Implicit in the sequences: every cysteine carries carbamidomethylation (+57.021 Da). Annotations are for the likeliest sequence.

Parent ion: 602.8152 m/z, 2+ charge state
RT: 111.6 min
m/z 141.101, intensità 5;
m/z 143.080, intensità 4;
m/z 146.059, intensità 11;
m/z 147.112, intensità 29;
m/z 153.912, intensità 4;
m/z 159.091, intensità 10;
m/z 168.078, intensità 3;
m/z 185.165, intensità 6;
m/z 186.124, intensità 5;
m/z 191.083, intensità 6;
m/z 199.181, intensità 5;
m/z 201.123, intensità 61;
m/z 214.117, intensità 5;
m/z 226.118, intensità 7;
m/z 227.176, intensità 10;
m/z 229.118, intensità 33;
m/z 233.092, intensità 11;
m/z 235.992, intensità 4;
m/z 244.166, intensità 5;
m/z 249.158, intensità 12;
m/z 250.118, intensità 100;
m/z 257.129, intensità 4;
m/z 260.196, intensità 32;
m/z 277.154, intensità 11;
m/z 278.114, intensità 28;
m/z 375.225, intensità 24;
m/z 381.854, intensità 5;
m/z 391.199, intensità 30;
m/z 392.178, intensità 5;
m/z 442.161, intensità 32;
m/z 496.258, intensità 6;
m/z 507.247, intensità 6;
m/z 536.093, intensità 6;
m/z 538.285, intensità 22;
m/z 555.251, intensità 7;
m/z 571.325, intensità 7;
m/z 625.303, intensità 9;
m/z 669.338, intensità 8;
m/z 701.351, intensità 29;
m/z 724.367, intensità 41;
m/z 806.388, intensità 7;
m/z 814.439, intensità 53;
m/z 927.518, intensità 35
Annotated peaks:
250.118: a2
201.123: internal-DL-CO
814.439: y6
927.518: y7
229.118: internal-DL
260.196: y2
442.161: internal-YYD
391.199: b3
701.351: y5
147.112: y1
278.114: b2
375.225: y3
538.285: y4
249.158: internal-YI-CO
277.154: internal-YI
227.176: internal-IL
199.181: internal-IL-CO
Sequence: NYILYYDLK
Reliability: very high
Molecular formula: C59H85N11O16
Mass error: -1.4 ppm
Share of listed intensity explained: 73%
Backbone bonds with an ion: 7 of 8
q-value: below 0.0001
Observed mass: 1203.616 Da
Order not fixed by the main ion series: N1-Y2

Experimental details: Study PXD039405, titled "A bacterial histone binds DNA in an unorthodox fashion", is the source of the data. Conditions of this sample: organism: Bdellovibrio bacteriovorus; material: cells; extract: whole cell extract; method: Q Exactive, HCD, 120 min gradient. Proteolysis: trypsin. Fragmentation mode: HCD.